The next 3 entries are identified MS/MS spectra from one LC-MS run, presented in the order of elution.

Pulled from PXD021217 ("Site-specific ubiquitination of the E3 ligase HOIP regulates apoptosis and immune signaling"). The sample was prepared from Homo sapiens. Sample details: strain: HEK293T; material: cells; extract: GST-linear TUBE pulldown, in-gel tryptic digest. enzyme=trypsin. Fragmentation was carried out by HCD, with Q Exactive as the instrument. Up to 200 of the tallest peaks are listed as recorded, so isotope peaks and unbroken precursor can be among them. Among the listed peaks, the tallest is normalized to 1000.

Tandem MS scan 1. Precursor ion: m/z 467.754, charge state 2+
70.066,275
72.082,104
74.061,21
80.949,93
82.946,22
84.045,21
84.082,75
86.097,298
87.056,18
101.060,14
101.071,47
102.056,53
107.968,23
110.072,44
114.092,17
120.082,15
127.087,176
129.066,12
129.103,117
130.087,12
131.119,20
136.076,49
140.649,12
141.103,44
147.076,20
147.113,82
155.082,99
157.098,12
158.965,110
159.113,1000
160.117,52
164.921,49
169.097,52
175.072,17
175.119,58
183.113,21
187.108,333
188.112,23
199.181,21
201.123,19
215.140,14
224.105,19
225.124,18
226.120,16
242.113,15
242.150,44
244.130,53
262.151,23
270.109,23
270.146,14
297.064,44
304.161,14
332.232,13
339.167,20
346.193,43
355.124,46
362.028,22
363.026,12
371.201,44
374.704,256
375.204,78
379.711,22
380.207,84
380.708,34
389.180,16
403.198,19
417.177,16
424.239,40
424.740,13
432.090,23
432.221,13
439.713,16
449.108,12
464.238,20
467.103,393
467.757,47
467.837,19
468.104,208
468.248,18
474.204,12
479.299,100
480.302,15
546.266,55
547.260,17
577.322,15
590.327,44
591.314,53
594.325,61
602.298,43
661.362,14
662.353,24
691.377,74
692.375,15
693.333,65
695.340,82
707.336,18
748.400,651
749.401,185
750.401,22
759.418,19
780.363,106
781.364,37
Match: SVGPDFGKK (99%)
Elemental formula: C42H67N11O13 | Bond coverage: 7 of 8 | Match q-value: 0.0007
Assignments:
- y(1), 147.11
- y(3), 332.23
- y(4), 479.30
- y(5), 594.33
- y(6), 691.38
- y(6)(2+), 346.19
- y(7), 748.40
- y(7)(2+), 374.70
- y(8)(2+), 424.24
- b(2), 187.11
- b(3), 244.13
- y(1)-18, 129.10
- y(1)-17, 130.09
- b(2)-18, 169.10
- b(3)-18, 226.12
- a(2), 159.11
- parent(2+), 467.76
- internal GP-28, 127.09
- internal GP, 155.08
- internal VG, 157.10
- internal GPD, 270.11
- internal GPDF, 417.18
- Imm-P, 70.07
- Imm-V, 72.08
- Imm-K-17, 84.08
- Imm-F, 120.08
- a(2) iso1, 160.12
- b(2) iso1, 188.11
- y(7)(2+) iso1, 375.20
- y(8)(2+) iso1, 424.74
- y(4) iso1, 480.30
- y(6) iso1, 692.38
- y(7) iso1, 749.40
- y(7) iso2, 750.40

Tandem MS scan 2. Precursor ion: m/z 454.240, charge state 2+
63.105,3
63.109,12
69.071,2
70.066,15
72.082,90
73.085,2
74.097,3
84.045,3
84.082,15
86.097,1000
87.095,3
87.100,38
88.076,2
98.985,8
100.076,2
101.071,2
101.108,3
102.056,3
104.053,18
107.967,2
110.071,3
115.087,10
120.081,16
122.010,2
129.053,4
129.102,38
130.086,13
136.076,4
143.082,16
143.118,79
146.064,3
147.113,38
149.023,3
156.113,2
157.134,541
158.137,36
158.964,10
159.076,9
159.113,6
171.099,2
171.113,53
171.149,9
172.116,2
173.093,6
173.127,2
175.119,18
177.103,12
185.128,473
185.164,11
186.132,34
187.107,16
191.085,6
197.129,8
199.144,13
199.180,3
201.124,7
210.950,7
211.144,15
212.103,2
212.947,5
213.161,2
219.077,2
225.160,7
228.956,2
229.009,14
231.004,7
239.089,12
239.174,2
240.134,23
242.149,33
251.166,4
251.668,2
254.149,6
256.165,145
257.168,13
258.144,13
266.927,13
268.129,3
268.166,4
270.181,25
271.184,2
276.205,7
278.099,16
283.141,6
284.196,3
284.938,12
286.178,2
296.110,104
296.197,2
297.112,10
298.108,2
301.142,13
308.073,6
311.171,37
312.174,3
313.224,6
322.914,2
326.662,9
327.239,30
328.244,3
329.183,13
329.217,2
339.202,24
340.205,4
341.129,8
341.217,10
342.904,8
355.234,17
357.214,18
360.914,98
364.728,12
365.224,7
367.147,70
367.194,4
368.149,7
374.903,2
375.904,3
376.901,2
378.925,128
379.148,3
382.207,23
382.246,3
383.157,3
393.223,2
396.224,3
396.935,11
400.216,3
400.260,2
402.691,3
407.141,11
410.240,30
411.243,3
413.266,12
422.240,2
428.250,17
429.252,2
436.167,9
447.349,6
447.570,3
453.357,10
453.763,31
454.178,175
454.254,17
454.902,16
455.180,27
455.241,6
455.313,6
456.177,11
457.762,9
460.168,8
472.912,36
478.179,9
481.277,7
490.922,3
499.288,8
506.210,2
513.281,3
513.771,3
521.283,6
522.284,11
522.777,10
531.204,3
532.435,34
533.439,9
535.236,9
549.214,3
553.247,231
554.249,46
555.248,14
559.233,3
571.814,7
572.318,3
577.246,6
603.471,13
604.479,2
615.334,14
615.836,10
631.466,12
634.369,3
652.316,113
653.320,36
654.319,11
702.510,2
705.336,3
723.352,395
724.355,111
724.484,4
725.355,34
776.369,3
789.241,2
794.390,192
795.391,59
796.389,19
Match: LAAVVSAC[+45.9877]K (90%)
Assignments:
- y(1), 147.11
- y(2), 296.11
- y(3), 367.15
- y(5), 553.25
- y(6), 652.32
- y(6)(2+), 326.66
- y(7), 723.35
- y(8), 794.39
- b(2), 185.13
- b(3), 256.17
- b(4), 355.23
- y(1)-18, 129.10
- y(1)-17, 130.09
- y(2)-18, 278.10
- y(4)-18, 436.17
- y(4)-17(2+), 219.08
- y(5)-18, 535.24
- y(7)-18, 705.34
- a(2), 157.13
- a(4), 327.24
- internal AA-28, 115.09
- internal AA, 143.08
- internal AV-28, 143.12
- internal SA, 159.08
- internal VS-28, 159.11
- internal AV, 171.11
- internal VV-28, 171.15
- internal VS, 187.11
- internal VV, 199.14
- internal VSA-18, 240.13
- internal AAV, 242.15
- internal VSA, 258.14
- internal VVS-18, 268.17
- internal AVV, 270.18
- internal VVS, 286.18
- internal SAC[+45.9877], 308.07
- internal AAVV, 341.22
- internal AVVS, 357.21
- internal VSAC[+45.9877], 407.14
- Imm-V, 72.08
- Imm-K-17, 84.08
- Imm-L/I, 86.10
- Imm-K, 101.11
- Imm-V iso1, 73.09
- Imm-L/I iso1, 87.10
- a(2) iso1, 158.14
- internal AV iso1, 172.12
- b(2) iso1, 186.13
- b(3) iso1, 257.17
- internal AVV iso1, 271.18
- y(2) iso1, 297.11
- a(4) iso1, 328.24
- y(3) iso1, 368.15
- y(5) iso1, 554.25
- y(5) iso2, 555.25
- y(6) iso1, 653.32
- y(6) iso2, 654.32
- y(7) iso1, 724.36
- y(7) iso2, 725.36
- y(8) iso1, 795.39
- y(8) iso2, 796.39

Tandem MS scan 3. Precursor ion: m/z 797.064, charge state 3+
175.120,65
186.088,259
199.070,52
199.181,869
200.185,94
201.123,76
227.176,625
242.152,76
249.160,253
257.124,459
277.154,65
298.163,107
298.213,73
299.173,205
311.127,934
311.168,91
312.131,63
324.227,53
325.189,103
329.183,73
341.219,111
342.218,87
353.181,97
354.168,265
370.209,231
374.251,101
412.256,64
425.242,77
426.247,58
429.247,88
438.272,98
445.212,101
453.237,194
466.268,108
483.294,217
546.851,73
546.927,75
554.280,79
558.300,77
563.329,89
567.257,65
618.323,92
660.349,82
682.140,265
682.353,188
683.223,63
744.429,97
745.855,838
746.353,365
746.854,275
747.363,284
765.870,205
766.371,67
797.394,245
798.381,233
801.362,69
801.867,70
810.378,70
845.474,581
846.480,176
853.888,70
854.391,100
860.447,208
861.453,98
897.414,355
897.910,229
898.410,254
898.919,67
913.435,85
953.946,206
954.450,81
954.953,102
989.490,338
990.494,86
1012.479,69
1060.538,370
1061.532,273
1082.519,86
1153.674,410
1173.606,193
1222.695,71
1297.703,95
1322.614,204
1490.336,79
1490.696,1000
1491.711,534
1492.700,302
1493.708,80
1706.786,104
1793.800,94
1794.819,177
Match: IIANALSSEPAC[+45.9877]LAEIEEDKAR (90%)
Assignments:
- y(1), 175.12
- y(3), 374.25
- y(5), 618.32
- y(7), 860.45
- y(8), 989.49
- y(9), 1060.54
- y(10), 1173.61
- y(11), 1322.61
- y(13), 1490.70
- y(13)(2+), 745.86
- y(14)(2+), 810.38
- y(15), 1706.79
- y(15)(2+), 853.89
- y(16), 1793.80
- y(16)(2+), 897.41
- y(17)(2+), 953.95
- b(2), 227.18
- b(3), 298.21
- b(4), 412.26
- b(5), 483.29
- y(14)-18(2+), 801.36
- b(5)-17, 466.27
- a(2), 199.18
- internal AN, 186.09
- internal LS, 201.12
- internal ANA, 257.12
- internal IAN, 299.17
- internal IANA, 370.21
- a(2) iso1, 200.19
- y(13)(2+) iso1, 746.35
- y(13)(2+) iso2, 746.85
- y(14)-18(2+) iso1, 801.87
- y(15)(2+) iso1, 854.39
- y(7) iso1, 861.45
- y(16)(2+) iso1, 897.91
- y(16)(2+) iso2, 898.41
- y(16)(2+) iso3, 898.92
- y(17)(2+) iso1, 954.45
- y(17)(2+) iso2, 954.95
- y(8) iso1, 990.49
- y(9) iso1, 1061.53
- y(13) iso1, 1491.71
- y(16) iso1, 1794.82